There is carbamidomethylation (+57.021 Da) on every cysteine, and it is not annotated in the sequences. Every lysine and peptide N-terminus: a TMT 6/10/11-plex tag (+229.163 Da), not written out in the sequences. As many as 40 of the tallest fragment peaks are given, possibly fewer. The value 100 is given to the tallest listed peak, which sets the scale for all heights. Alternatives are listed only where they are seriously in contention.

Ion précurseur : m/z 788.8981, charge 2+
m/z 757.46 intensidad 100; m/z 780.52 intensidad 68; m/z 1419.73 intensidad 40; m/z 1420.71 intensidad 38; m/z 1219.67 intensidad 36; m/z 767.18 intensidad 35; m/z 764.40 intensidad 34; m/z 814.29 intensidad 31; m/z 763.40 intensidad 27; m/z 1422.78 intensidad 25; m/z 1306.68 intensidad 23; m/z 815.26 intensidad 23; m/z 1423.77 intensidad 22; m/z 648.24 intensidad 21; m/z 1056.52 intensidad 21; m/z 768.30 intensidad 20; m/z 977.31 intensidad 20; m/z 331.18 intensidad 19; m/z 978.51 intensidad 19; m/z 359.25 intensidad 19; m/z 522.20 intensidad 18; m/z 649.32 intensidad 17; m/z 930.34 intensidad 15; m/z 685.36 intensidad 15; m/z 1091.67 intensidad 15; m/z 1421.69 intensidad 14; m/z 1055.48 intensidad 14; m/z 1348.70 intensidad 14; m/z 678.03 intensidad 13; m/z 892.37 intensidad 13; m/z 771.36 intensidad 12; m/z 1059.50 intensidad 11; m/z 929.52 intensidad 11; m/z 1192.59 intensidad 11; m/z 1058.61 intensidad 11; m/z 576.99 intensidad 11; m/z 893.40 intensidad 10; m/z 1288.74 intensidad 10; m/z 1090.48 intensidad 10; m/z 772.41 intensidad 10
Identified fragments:
mz,ion
763.40,y6
892.37,y7 +E
1055.48,y8 +Y
359.25,b1 +E
522.20,b2 +Y
685.36,b3 +Y
814.29,b4 +E
977.31,b5 +Y
1090.48,b6 +I
331.18,a1
Suggested sequence: EYYEYITNPR
Estimated confidence: 99%
Runners-up: none
Calculated monoisotopic mass: 1575.7772 Da
Precursor mass error: +2.8 ppm
Intensity explained: 21%
Cleavages seen: 6 of 9
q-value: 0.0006
Source protein: Phosphatidylserine synthase (PAPYR_789, A0ABQ8UYB4)
Species: Paratrimastix pyriformis
Precursor neutral mass: 1575.782 Da

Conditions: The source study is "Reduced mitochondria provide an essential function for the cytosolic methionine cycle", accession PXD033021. Biological source: Paratrimastix pyriformis. The sample: material: cells; tmt channels: differential centrifugation subcellular fractions (LOPIT). The protein sample was treated with trypsin for digestion. Fragmentation: CID; instrument: Orbitrap Fusion. The fragment scans are low resolution (about ±0.5 m/z).